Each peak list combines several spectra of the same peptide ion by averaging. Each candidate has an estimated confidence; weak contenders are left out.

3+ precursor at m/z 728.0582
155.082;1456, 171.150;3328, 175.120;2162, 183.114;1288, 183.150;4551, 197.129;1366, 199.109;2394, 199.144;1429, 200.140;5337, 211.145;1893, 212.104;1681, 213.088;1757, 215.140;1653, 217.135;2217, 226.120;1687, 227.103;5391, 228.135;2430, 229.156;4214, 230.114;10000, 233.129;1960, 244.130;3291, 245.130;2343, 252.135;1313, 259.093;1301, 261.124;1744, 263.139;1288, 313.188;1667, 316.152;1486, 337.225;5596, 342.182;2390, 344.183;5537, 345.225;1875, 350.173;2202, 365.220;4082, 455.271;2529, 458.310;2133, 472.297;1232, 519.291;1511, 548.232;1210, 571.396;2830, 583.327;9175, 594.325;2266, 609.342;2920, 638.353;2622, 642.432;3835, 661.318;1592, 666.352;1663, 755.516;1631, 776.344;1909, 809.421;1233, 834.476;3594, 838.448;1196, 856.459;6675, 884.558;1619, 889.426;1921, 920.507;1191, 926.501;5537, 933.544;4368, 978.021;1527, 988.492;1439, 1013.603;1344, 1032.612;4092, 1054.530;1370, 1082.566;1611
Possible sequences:
1. NLGAIN[Deamidated]N[Deamidated]LDELEELAILAVR (confidence 75%)
2. N[Deamidated]LGAIN[Deamidated]NLDELEELAILAVR (confidence 10%)
3. N[Deamidated]LGAINN[Deamidated]LDELEELAILAVR (confidence 5%)
The fragments leave the site open.
From protein: Ribonucleoside-diphosphate reductase 1 subunit alpha (nrdA, P00452)
Position in protein: 468-487
Protein's organism: Escherichia coli
Fragment annotation, taking the likeliest candidate:
155.082;1456 "unknown", 171.150;3328 "unknown", 175.120;2162 "y1+", 183.114;1288 "unknown", 183.150;4551 "unknown", 197.129;1366 "unknown", 199.109;2394 "unknown", 199.144;1429 "unknown", 200.140;5337 "a2+", 211.145;1893 "unknown", 212.104;1681 "unknown", 213.088;1757 "unknown", 215.140;1653 "unknown", 217.135;2217 "unknown", 226.120;1687 "unknown", 227.103;5391 "unknown", 228.135;2430 "b2+", 229.156;4214 "unknown", 230.114;10000 "unknown", 233.129;1960 "unknown", 244.130;3291 "unknown", 245.130;2343 "unknown", 252.135;1313 "unknown", 259.093;1301 "unknown", 261.124;1744 "unknown", 263.139;1288 "unknown", 313.188;1667 "unknown", 316.152;1486 "unknown", 337.225;5596 "unknown", 342.182;2390 "unknown", 344.183;5537 "unknown", 345.225;1875 "y3+", 350.173;2202 "unknown", 365.220;4082 "unknown", 455.271;2529 "unknown", 458.310;2133 "y4+", 472.297;1232 "unknown", 519.291;1511 "unknown", 548.232;1210 "unknown", 571.396;2830 "y5+", 583.327;9175 "unknown", 594.325;2266 "unknown", 609.342;2920 "unknown", 638.353;2622 "unknown", 642.432;3835 "y6+", 661.318;1592 "unknown", 666.352;1663 "unknown", 755.516;1631 "y7+", 776.344;1909 "unknown", 809.421;1233 "unknown", 834.476;3594 "unknown", 838.448;1196 "unknown", 856.459;6675 "unknown", 884.558;1619 "y8+", 889.426;1921 "unknown", 920.507;1191 "unknown", 926.501;5537 "unknown", 933.544;4368 "unknown", 978.021;1527 "y18++", 988.492;1439 "unknown", 1013.603;1344 "y9+", 1032.612;4092 "unknown", 1054.530;1370 "unknown", 1082.566;1611 "unknown"

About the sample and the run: Sample source (organism): Escherichia coli. Dissociation method: HCD.